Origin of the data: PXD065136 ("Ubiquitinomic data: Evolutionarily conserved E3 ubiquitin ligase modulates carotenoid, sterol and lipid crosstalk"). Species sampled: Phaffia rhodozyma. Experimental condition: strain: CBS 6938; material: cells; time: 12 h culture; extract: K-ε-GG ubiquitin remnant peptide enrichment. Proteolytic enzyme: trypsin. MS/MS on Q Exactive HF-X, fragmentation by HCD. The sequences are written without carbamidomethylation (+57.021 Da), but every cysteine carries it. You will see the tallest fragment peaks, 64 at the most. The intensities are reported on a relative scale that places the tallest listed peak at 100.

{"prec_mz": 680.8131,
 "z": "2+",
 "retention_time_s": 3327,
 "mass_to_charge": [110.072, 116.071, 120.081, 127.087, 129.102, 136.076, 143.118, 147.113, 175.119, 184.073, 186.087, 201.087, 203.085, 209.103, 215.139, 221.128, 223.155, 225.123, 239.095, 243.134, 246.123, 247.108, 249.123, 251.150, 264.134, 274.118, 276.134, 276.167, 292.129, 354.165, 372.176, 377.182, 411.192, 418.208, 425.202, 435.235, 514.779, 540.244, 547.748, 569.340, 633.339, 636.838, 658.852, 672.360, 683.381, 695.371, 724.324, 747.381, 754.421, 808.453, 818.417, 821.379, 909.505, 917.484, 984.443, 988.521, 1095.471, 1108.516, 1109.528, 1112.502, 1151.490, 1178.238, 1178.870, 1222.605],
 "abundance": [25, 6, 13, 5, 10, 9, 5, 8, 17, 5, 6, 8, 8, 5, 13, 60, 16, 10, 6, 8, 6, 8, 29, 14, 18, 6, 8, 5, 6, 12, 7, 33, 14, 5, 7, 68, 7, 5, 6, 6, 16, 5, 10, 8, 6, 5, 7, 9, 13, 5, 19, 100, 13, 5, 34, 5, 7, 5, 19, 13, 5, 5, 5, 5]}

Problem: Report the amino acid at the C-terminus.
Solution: R (arginine).

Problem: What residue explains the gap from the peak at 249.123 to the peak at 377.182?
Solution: Observed 128.059, residue mass 128.059, matched to glutamine (Q).

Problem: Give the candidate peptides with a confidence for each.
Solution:
1. TFQYPSSDPYR	almost certain

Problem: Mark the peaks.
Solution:
immonium F: 120.081
immonium Y: 136.076
y1: 175.119
a2: 221.128
b2: 249.123
internal-QY-CO: 264.134
internal-FQ: 276.134
internal-QY: 292.129
b3: 377.182
y7++: 411.192
y3-NH3: 418.208
y3: 435.235
b4: 540.244
y9-H2O++: 547.748
b6: 724.324
y7: 821.379
y8: 984.443
y9-NH3: 1095.471
y9: 1112.502